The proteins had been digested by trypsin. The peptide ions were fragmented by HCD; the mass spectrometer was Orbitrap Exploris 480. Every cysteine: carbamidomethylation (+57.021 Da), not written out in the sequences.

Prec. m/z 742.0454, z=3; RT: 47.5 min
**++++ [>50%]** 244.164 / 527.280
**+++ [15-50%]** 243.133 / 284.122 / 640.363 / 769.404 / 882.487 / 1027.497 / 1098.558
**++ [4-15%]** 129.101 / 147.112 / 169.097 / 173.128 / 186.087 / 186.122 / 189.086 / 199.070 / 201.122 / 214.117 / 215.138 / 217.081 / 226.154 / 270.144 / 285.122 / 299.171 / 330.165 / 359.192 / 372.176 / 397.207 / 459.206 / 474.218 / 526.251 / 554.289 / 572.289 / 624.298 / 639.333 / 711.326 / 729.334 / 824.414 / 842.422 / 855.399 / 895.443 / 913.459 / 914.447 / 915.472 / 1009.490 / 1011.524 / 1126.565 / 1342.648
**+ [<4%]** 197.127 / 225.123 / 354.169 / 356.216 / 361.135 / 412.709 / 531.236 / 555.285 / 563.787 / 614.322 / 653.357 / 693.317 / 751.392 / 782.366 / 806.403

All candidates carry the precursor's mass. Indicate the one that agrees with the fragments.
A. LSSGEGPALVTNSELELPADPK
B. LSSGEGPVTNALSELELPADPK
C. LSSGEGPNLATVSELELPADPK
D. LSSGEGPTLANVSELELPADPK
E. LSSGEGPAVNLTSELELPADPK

Candidate D. How many b and y ions match? 14 for A, 14 for B, 15 for C, 18 for D and 14 for E.

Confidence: 99%
Annotated peaks: {"129.10": "y1-H2O", "147.11": "y1", "169.10": "int PA", "173.13": "a2", "186.09": "int AN", "186.12": "int NV-CO", "189.09": "int SE-CO", "197.13": "int TL-H2O", "199.07": "int SE-H2O", "201.12": "b2", "214.12": "int NV", "215.14": "int TL", "217.08": "int SE", "225.12": "int EL-H2O", "226.15": "y2-H2O", "243.13": "int EL", "244.16": "y2", "270.14": "b3-H2O", "284.12": "int EGP", "299.17": "int LAN", "330.17": "int SEL", "356.22": "int LEL", "359.19": "y3", "361.14": "int SSGE", "372.18": "int ELE", "397.21": "int LPAD", "459.21": "int SELE", "474.22": "b5", "527.28": "y5", "531.24": "b6", "640.36": "y6", "711.33": "b8-H2O", "729.33": "b8", "751.39": "y7-H2O", "769.40": "y7", "824.41": "b9-H2O", "842.42": "b9", "882.49": "y8", "895.44": "b10-H2O", "913.46": "b10", "1009.49": "b11-H2O", "1011.52": "y9", "1027.50": "b11", "1098.56": "y10", "1126.57": "b12", "1342.65": "b14"}